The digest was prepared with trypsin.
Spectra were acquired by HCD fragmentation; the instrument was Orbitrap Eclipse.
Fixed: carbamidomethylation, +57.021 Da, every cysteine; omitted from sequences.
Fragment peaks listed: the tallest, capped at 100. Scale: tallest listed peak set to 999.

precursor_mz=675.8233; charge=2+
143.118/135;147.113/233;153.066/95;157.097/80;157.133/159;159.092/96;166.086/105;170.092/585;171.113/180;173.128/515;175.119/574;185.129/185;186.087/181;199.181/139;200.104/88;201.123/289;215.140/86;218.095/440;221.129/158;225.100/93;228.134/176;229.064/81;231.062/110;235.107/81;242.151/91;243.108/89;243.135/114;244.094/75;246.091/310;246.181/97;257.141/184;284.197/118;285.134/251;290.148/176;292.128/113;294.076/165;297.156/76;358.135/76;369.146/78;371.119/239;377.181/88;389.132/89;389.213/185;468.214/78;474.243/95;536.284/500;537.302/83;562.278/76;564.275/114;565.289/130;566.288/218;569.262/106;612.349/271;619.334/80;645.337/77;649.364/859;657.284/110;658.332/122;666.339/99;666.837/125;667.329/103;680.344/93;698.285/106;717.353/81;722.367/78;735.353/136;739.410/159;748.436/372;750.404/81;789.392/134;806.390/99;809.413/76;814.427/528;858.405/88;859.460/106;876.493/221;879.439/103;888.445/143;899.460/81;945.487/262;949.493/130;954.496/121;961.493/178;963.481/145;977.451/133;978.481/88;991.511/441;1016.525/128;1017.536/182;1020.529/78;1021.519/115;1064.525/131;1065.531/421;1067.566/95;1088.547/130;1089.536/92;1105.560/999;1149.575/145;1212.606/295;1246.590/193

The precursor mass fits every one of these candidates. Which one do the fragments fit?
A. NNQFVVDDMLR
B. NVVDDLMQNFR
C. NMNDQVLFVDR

Selected: C, NMNDQVLFVDR. For the b and y ions, the match counts are 1 for A, 2 for B and 10 for C.

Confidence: confident, 99%
Identified fragments:
1105.56  y9
649.36  y5
175.12  y1
536.28  y4
991.51  y8
218.10  a2
748.44  y6
246.09  b2
876.49  y7
389.21  y3
290.15  y2
1088.55  y9-NH3
859.46  y7-NH3
229.06  b2-NH3
358.14  internal NDQ